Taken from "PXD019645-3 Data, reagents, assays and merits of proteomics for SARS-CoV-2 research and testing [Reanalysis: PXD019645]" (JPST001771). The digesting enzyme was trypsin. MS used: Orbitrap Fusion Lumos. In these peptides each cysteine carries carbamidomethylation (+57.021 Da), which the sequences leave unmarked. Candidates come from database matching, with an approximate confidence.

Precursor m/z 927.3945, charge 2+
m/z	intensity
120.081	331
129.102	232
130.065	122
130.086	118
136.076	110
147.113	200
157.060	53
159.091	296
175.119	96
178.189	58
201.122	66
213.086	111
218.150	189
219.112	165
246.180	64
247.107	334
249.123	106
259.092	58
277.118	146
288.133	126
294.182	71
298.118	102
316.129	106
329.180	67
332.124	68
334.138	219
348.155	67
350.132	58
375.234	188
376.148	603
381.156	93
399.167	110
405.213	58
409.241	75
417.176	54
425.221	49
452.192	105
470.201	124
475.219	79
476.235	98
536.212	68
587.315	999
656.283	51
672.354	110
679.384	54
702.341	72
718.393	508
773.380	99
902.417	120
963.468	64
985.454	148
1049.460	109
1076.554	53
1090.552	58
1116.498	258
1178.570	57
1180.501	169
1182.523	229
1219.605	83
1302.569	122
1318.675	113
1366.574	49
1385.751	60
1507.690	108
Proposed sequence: EWTAWMM(+15.99)EADPDLSR, 95%
PTMs: oxidation on M7 | Formula: C80H116N20O27S2 | Calculated mass: 1852.7760 Da | Precursor mass error: -0.8 ppm | Cleavages seen: 11 of 14 | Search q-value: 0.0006 | Order taken from the database: E1-W2, P11-D12, L13-S14
Peaks accounted for:
120.081	331	unknown
129.102	232	unknown
130.065	122	unknown
130.086	118	unknown
136.076	110	unknown
147.113	200	unknown
157.060	53	unknown
159.091	296	Imm-W
175.119	96	y(1)
178.189	58	unknown
201.122	66	unknown
213.086	111	unknown
218.150	189	unknown
219.112	165	unknown
246.180	64	unknown
247.107	334	unknown
249.123	106	unknown
259.092	58	unknown
277.118	146	unknown
288.133	126	a(2)
294.182	71	unknown
298.118	102	b(2)-H2O
316.129	106	b(2)
329.180	67	unknown
332.124	68	unknown
334.138	219	unknown
348.155	67	unknown
350.132	58	unknown
375.234	188	y(3)
376.148	603	unknown
381.156	93	unknown
399.167	110	b(3)-H2O
405.213	58	unknown
409.241	75	unknown
417.176	54	b(3)
425.221	49	unknown
452.192	105	unknown
470.201	124	b(4)-H2O
475.219	79	unknown
476.235	98	unknown
536.212	68	unknown
587.315	999	y(5)
656.283	51	b(5)-H2O
672.354	110	unknown
679.384	54	unknown
702.341	72	y(6)
718.393	508	unknown
773.380	99	y(7)
902.417	120	y(8)
963.468	64	unknown
985.454	148	y(9)-CH4SO
1049.460	109	y(9)
1076.554	53	unknown
1090.552	58	unknown
1116.498	258	y(10)-CH4SO
1178.570	57	unknown
1180.501	169	y(10)
1182.523	229	unknown
1219.605	83	unknown
1302.569	122	y(11)-CH4SO
1318.675	113	unknown
1366.574	49	y(11)
1385.751	60	unknown
1507.690	108	unknown